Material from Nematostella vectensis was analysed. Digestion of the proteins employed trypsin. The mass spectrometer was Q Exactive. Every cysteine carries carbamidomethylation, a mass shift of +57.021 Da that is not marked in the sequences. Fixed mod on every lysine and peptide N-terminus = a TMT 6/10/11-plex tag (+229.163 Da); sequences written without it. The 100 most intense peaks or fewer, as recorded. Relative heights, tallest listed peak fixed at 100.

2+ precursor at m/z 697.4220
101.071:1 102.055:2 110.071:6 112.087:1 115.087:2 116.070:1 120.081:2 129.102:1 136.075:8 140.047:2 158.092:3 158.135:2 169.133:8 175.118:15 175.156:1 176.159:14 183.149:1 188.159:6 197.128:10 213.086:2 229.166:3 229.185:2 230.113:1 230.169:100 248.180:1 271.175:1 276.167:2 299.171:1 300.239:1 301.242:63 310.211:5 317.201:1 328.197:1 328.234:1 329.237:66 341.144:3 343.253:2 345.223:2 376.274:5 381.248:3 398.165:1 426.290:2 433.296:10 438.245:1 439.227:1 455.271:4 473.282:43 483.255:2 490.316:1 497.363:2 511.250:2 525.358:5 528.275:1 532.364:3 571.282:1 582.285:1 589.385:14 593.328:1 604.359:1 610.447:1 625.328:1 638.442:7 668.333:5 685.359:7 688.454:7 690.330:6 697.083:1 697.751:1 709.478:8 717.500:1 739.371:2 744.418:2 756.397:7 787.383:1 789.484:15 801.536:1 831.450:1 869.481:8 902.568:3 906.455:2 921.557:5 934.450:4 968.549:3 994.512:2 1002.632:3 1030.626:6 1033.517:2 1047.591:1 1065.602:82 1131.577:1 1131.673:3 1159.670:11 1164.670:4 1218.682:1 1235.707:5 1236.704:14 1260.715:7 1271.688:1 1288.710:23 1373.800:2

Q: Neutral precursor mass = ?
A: 1392.829 Da, from (m/z − 1.00728) × 2.

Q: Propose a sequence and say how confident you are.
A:
  VPVIAPDQGLR	99%

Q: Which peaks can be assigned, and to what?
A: Imm-Q 101.071, Imm-R-NH3 112.087, y1-NH3 158.092, internal-PV-CO 169.133, y1 175.118, internal-PV 197.128, internal-PD 213.086, whole tag 230.169, y2-NH3 271.175, internal-QGL 299.171, a1 301.242, internal-PVI 310.211, y3-NH3 328.197, b1 329.237, internal-PDQ 341.144, y3 345.223, internal-PVIA 381.248, internal-PDQG 398.165, b2 426.290, y4-H2O 455.271, y4 473.282, a3 497.363, internal-PDQGL 511.250, b3 525.358, y5-NH3 571.282, internal-PVIAPD 593.328, a4 610.447, b4 638.442, y6-NH3 668.333, y6 685.359, b5 709.478, y7-NH3 739.371, y7 756.397, y8 869.481, b7 921.557, y9 968.549, y10-H2O 1047.591, y10 1065.602

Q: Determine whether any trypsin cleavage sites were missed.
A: None were missed.